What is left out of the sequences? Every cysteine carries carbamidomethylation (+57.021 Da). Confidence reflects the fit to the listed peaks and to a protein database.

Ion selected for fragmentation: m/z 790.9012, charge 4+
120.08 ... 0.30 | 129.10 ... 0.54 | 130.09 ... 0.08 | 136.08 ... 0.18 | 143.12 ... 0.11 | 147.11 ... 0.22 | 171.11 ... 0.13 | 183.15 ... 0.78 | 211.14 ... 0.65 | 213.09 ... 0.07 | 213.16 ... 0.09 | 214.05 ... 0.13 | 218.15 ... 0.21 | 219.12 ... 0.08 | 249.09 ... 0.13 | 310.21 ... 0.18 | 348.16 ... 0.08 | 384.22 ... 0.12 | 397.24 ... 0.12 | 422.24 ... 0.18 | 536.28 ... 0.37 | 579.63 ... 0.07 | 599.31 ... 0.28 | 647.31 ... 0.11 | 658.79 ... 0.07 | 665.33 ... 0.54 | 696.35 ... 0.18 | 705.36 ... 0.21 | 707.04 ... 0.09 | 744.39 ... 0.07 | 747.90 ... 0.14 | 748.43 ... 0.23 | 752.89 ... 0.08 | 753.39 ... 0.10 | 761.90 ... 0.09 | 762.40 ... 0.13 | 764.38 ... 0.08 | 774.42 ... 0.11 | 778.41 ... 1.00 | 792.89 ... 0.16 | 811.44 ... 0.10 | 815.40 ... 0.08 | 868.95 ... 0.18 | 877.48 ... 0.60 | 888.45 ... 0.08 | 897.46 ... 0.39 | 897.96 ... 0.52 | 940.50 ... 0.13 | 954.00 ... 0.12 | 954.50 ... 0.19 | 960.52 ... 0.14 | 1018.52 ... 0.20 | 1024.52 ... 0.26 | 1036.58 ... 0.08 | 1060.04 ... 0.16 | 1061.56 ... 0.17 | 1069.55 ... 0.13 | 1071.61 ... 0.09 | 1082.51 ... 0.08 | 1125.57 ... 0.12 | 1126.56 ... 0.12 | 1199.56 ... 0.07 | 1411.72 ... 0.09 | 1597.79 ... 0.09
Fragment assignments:
mz,ion
147.11,y1 +K
218.15,y2 +A
422.24,y4 +GF
536.28,y5 +N
665.33,y6 +E
778.41,y7 +L
877.48,y8 +V
1024.52,y9 +M[Oxidation]
1125.57,y10 +T
211.14,b2 +PI
310.21,b3 +V
397.24,b4 +S
599.31,b6 +SD
705.36,b14^2+
761.90,b15^2+ +I
811.44,b16^2+ +V
868.95,b17^2+ +D
579.63,b17^3+
897.46,b18^2+ +G
954.00,b19^2+ +L
1018.52,b20^2+ +E
129.10,y1-H2O
130.09,y1-NH3
647.31,y6-H2O
960.52,y9-CH4SO
1061.56,y10-CH4SO
696.35,b14-H2O^2+
752.89,b15-H2O^2+
753.39,b15-NH3^2+
888.45,b18-H2O^2+
1060.04,b21-H2O^2+
183.15,a2
143.12,int(GL-CO)
171.11,int(GL)
213.16,int(IV)
219.12,int(FA)
249.09,int(TM[Oxidation])
348.16,int(TM[Oxidation]V)
120.08,imm F
762.40,b15^2+ isotope
897.96,b18^2+ isotope
954.50,b19^2+ isotope
1126.56,y10 isotope
Peptide: PIVSSDIKGNSHSSIVDGLETM[Oxidation]VLENGFAK (prob. 0.99)
Mods: oxidation on M22
Formula: C136H222N36O48S
Share of listed intensity explained: 82%
Neutral mass: 3159.576 Da
Residues the ladder does not order: P1-I2, S5-D6, I7-S14, G27-F28

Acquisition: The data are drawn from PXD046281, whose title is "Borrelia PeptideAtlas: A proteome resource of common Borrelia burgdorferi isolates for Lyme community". The sample is from Borreliella burgdorferi. Experimental condition: run type: fraction series; strain: B31-5A4; extract: total proteome, high pH reversed-phase fractionation; fraction: fraction 7.